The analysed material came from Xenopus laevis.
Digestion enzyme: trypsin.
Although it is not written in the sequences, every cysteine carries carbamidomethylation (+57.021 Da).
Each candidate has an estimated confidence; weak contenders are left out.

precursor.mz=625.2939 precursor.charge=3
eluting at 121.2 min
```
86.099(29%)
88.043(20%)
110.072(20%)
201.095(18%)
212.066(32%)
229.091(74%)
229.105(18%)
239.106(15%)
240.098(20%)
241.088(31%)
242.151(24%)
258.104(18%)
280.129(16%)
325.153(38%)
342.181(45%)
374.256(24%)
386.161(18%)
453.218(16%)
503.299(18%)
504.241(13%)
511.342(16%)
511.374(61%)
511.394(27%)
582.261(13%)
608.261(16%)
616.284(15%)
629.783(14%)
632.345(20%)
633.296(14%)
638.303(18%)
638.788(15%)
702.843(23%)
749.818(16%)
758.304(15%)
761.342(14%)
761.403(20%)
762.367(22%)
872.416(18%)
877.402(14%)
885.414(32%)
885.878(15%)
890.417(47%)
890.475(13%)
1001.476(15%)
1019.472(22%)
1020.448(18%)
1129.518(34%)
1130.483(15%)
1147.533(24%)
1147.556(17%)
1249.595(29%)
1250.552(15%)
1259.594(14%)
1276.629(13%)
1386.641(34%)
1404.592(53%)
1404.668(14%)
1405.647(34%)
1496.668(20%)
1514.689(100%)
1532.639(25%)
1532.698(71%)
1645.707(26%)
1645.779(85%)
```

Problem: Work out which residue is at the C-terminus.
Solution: Lysine [K].

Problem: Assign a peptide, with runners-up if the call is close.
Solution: NNLQEQQEEEEEARK
Match confidence: 99%

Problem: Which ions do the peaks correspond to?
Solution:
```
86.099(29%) imm(L/I)
88.043(20%) none
110.072(20%) none
201.095(18%) none
212.066(32%) b2-NH3
229.091(74%) b2
229.105(18%) none
239.106(15%) none
240.098(20%) none
241.088(31%) none
242.151(24%) internal LQ
258.104(18%) none
280.129(16%) none
325.153(38%) b3-NH3
342.181(45%) b3
374.256(24%) y3
386.161(18%) none
453.218(16%) b4-NH3
503.299(18%) y4
504.241(13%) none
511.342(16%) none
511.374(61%) none
511.394(27%) none
582.261(13%) b5-NH3
608.261(16%) none
616.284(15%) none
629.783(14%) y10-NH3++
632.345(20%) y5
633.296(14%) none
638.303(18%) y10++
638.788(15%) none
702.843(23%) none
749.818(16%) none
758.304(15%) none
761.342(14%) none
761.403(20%) none
762.367(22%) none
872.416(18%) y7-H2O
877.402(14%) none
885.414(32%) none
885.878(15%) none
890.417(47%) y7
890.475(13%) none
1001.476(15%) y8-H2O
1019.472(22%) y8
1020.448(18%) none
1129.518(34%) y9-H2O
1130.483(15%) none
1147.533(24%) y9
1147.556(17%) none
1249.595(29%) none
1250.552(15%) none
1259.594(14%) none
1276.629(13%) none
1386.641(34%) y11-H2O
1404.592(53%) none
1404.668(14%) none
1405.647(34%) none
1496.668(20%) none
1514.689(100%) y12-H2O
1532.639(25%) none
1532.698(71%) y12
1645.707(26%) none
1645.779(85%) y13
```

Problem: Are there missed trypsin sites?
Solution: Yes, 1; the enzyme did not cut after R14.